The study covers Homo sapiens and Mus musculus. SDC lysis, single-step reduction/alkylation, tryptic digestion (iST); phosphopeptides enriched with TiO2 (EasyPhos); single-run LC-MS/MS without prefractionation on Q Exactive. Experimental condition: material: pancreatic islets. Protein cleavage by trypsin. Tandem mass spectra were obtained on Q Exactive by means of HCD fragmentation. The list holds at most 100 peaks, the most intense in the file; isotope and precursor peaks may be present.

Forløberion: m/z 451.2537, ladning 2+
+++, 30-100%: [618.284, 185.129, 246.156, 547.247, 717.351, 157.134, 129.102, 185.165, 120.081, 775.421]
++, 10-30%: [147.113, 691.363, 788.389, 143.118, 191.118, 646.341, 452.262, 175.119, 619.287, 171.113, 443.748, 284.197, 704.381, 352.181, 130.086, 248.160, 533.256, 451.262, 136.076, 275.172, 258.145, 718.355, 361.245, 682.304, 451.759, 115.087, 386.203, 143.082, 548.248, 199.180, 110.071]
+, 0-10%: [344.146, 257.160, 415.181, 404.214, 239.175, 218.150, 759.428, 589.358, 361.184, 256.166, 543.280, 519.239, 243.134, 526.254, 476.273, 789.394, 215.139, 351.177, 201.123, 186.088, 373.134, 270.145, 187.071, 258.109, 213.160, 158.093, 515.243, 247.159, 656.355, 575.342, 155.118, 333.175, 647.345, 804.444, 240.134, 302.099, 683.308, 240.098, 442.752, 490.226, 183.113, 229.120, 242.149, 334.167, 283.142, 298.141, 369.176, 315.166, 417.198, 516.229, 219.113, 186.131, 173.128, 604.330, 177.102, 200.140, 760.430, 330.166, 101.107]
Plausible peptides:
- AAIIEEQK, fairly confident, 90%
Theoretical neutral mass: 900.4916 Da
Error: +1.3 ppm
Explained intensity: 18%
Protein: Coiled-coil domain-containing protein 91 (CCDC91, Q7Z6B0)
Organism: Homo sapiens
Neutral mass: 900.493 Da
Order not fixed by the main ion series: none
Peak annotations:
101.11 → Imm-K
115.09 → a2
129.10 → y1-H2O
130.09 → y1-NH3
143.08 → b2
147.11 → y1
256.17 → b3
257.16 → y2-H2O
258.15 → y2-NH3
275.17 → y2
386.20 → y3-H2O
404.21 → y3
515.24 → y4-H2O
516.23 → y4-NH3
533.26 → y4
646.34 → y5
647.35 → y5 M+1
759.43 → y6
760.43 → y6 M+1